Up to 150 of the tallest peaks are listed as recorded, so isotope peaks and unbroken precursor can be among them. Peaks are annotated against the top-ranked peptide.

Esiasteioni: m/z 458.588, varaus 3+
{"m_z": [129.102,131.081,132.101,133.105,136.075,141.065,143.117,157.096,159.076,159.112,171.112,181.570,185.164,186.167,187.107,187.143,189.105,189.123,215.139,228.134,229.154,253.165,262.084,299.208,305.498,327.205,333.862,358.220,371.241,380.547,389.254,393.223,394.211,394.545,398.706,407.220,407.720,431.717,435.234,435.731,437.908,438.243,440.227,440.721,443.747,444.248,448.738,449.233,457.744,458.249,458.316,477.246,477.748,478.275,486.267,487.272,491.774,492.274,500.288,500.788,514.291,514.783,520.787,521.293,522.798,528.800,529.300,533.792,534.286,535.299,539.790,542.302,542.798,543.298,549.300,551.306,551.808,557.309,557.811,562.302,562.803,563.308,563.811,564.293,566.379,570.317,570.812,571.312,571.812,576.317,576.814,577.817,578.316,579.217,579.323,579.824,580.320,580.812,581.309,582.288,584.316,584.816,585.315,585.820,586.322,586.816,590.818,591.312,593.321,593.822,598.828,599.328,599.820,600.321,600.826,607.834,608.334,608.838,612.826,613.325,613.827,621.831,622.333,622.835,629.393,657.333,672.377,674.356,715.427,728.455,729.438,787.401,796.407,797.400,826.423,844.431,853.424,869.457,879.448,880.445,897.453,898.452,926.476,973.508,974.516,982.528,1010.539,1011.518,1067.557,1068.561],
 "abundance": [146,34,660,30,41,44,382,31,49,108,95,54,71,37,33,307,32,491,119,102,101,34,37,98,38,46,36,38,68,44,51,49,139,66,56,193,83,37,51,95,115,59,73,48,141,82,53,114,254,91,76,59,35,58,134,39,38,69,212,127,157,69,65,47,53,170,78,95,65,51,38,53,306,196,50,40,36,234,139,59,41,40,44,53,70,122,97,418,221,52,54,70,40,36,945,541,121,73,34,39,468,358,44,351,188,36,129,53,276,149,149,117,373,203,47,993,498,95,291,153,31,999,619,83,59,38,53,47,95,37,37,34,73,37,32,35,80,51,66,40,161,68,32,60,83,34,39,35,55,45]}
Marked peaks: y1 +L = 132.10, y2 +G = 189.12, b2 +TL = 215.14, b3 +R = 371.24, b4 +D = 486.27, b6 +GN = 657.33, b7++ +R = 407.22, b9++ +TI = 514.29, b10++ +G = 542.80, b11++ +T = 593.32, b12++ +G = 621.83, y2-H2O = 171.11, y11-H2O++ = 571.31, b7-NH3 = 796.41, b7-NH3++ = 398.71, b8-NH3 = 897.45, b8-H2O++ = 448.74, b8-NH3++ = 449.23, b9-NH3 = 1010.54, b10-NH3 = 1067.56, b10-H2O++ = 533.79, b10-NH3++ = 534.29, b11-H2O++ = 584.32, b12-H2O++ = 612.83, a2 = 187.14, int(GT-CO) = 131.08, int(GT-H2O) = 141.07, int(GT) = 159.08, y1 isotope = 133.11, b7++ isotope = 407.72, b4 isotope = 487.27, b10++ isotope = 543.30, y11-H2O++ isotope = 571.81, b11-H2O++ isotope = 584.82, b11-H2O++ 2nd isotope = 585.32, b11++ isotope = 593.82, b12-H2O++ isotope = 613.33, b12-H2O++ 2nd isotope = 613.83, b12++ isotope = 622.33, b12++ 2nd isotope = 622.84, b8-NH3 isotope = 898.45, b10-NH3 isotope = 1068.56
Proposed peptides:
* TLRDGNRTIGTGL, secure
Bond coverage: 9 of 12
Order taken from the database: T1-L2, G5-N6, T8-I9

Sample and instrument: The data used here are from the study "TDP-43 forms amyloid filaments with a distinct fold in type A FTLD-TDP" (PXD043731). The material is from Homo sapiens. The proteins were cleaved with chymotrypsin. Acquired on Orbitrap Eclipse with HCD.